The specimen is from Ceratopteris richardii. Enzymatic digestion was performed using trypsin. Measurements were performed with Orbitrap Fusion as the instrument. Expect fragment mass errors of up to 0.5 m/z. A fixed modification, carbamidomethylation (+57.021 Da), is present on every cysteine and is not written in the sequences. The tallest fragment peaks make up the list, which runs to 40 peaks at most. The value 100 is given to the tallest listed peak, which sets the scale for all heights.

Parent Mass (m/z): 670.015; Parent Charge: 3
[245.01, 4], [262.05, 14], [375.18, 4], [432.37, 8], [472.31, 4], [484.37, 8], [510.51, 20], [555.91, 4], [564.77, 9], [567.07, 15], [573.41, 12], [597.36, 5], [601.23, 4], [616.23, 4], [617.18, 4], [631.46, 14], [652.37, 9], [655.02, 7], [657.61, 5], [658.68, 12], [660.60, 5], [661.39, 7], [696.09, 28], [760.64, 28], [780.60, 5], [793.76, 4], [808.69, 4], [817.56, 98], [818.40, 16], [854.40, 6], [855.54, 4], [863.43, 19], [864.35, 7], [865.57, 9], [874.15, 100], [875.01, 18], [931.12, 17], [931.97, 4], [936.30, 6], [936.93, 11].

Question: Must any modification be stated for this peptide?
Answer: No reportable modification.

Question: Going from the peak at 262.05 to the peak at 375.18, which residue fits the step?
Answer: Observed difference: 113.13. Matching residue: leucine or isoleucine (L/I). Residue mass: 113.08.

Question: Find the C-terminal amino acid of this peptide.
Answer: R (arginine).

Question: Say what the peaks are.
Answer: y7 (863.43); y7 2+ (432.37); y8 2+ (510.51); y9 2+ (567.07); y10 2+ (631.46); y11 2+ (696.09); y12 2+ (760.64); y13 2+ (817.56); y14 2+ (874.15); y15 2+ (931.12); b2 (262.05); b3 (375.18); b9 2+ (573.41); b9-NH3 2+ or b9-H2O 2+ (564.77); y7 M+1 (864.35)

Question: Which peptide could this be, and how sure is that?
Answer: FNINEEELRPFFSLPR
Confidence in the match: 99%

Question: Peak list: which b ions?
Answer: b2, b3 and b9.